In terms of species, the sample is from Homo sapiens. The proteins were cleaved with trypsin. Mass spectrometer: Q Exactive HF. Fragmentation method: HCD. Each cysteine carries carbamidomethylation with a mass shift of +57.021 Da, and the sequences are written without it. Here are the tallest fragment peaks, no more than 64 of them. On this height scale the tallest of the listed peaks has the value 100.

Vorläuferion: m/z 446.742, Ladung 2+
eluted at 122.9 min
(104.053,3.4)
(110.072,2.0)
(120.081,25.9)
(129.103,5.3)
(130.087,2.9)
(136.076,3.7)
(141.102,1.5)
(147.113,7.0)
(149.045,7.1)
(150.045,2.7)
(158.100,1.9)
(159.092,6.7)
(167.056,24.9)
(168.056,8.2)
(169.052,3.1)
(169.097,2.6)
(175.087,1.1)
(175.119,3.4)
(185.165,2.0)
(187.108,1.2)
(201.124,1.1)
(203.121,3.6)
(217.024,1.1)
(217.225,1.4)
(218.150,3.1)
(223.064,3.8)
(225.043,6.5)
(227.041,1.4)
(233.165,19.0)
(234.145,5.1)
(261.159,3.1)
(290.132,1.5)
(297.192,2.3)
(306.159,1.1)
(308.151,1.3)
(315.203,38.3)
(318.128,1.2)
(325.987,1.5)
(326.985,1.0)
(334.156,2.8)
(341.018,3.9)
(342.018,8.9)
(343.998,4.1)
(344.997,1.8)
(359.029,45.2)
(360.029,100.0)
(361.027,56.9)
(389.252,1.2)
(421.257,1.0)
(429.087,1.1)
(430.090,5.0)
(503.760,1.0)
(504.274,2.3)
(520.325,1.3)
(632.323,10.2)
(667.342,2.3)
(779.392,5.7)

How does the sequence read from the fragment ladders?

The precursor has m/z 446.742 and charge 2+, which gives a neutral mass of 891.469 Da.

y series, read from the C-terminus, starting from water plus a proton (19.018):
y1 147.113: +128.095 = K
y2 218.150: +71.037 = A
y3 315.203: +97.053 = P
y5 632.323: +317.120 = perhaps M + W (order unknown)
y6 779.392: +147.069 = F
Going from the last y ion to the whole peptide (MH+): 113.08 = L/I

Partial sequence: LF<317.120>PAK. Read L as L or I.

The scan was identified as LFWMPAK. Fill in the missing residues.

317.120: WM, 317.120 by calculation
The peptide's calculated mass is 891.468 Da.

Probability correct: 0.98
Peak annotations: 104.053 is immonium M; 120.081 is immonium F; 129.103 is y1-H2O; 130.087 is y1-NH3; 147.113 is y1; 159.092 is immonium W; 201.124 is y2-NH3; 218.150 is y2; 233.165 is a2; 261.159 is b2; 297.192 is y3-H2O; 308.151 is y5-NH3++; 315.203 is y3; 632.323 is y5; 779.392 is y6